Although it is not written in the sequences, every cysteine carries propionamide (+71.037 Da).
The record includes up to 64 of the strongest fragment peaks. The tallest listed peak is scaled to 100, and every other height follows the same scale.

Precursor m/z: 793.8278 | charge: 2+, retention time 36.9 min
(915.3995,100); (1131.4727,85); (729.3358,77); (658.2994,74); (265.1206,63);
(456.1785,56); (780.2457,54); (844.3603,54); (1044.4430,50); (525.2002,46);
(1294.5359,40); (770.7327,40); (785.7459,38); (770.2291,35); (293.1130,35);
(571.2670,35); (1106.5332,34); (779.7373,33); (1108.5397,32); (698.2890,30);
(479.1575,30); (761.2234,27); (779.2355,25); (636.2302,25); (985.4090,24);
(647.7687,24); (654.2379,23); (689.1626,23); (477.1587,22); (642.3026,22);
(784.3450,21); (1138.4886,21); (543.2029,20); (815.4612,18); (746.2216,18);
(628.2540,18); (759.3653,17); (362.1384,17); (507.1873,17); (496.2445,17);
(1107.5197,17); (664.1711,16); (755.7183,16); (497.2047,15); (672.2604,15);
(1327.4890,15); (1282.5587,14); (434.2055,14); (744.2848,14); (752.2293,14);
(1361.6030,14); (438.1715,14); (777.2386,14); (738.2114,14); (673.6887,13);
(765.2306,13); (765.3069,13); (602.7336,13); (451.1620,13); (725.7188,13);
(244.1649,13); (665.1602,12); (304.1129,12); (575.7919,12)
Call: EYYSEADASHCIQ - 0.99
Molecular formula: C67H95N17O26S
Error: +3.5 ppm
Share of listed intensity explained: 46%
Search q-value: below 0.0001
Neutral mass: 1585.641 Da
Labelled peaks: 915.3995 [y8+]; 1131.4727 [y10+]; 729.3358 [y6+]; 658.2994 [y5+]; 265.1206 [a2+]; 456.1785 [b3+]; 844.3603 [y7+]; 1044.4430 [y9+]; 525.2002 [b4-H2O+]; 1294.5359 [y11+]; 293.1130 [b2+]; 571.2670 [y4+]; 647.7687 [y11++]; 654.2379 [b5-H2O+]; 543.2029 [b4+]; 1327.4890 [b11+]; 434.2055 [y3+]; 438.1715 [b3-H2O+]

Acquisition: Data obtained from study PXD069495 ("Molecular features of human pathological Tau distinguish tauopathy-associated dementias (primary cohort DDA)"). Sample species: Homo sapiens. Experimental condition: material: cerebral cortex; clinical group: chronic traumatic encephalopathy; extract: sarkosyl-insoluble fraction. Proteins were cut into peptides with trypsin. The data come from timsTOF Pro.